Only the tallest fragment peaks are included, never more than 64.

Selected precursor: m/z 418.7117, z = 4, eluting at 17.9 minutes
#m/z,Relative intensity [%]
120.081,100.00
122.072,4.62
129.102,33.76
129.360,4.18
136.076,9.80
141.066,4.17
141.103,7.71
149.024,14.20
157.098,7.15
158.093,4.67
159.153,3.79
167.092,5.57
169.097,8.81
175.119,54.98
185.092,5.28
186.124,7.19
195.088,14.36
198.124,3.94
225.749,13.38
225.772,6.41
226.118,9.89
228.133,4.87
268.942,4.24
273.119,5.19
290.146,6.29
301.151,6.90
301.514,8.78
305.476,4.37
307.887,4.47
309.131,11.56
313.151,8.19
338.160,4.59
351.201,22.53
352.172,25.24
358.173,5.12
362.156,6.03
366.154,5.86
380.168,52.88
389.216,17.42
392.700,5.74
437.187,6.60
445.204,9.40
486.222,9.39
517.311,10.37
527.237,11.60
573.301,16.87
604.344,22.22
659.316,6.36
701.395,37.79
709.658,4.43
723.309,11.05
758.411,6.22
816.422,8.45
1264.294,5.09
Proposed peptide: HGGGAFSGK(+57.02)DPSKVDR
Confidence: 65%
Assigned peaks: 120.081 Imm-F | 157.098 internal PS-28 | 158.093 y1-17 | 167.092 a2 | 175.119 y1 | 185.092 internal PS | 195.088 b2 | 273.119 y2-17 | 290.146 y2 | 301.151 internal K(+57.02)D | 309.131 b4 | 351.201 y6^2 | 352.172 a5 | 358.173 internal GK(+57.02)D | 362.156 b5-18 | 380.168 b5 | 389.216 y3 | 445.204 internal SGK(+57.02)D | 486.222 b10^2 | 517.311 y4 | 527.237 b6 | 573.301 y10^2 | 604.344 y5 | 701.395 y6 | 816.422 y7

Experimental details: Species of origin: Streptomyces peucetius subsp. caesius. Biomass lysed in SDS buffer, chloroform-methanol precipitation, RapiGest, DTT/iodoacetamide, trypsin digestion, StageTip C18 desalting; nanoLC (HSS T3 C18) on Q Exactive HF, positive DDA, MaxQuant LFQ. Cleaved with trypsin. Spectra were acquired by HCD fragmentation; the instrument was Q Exactive HF.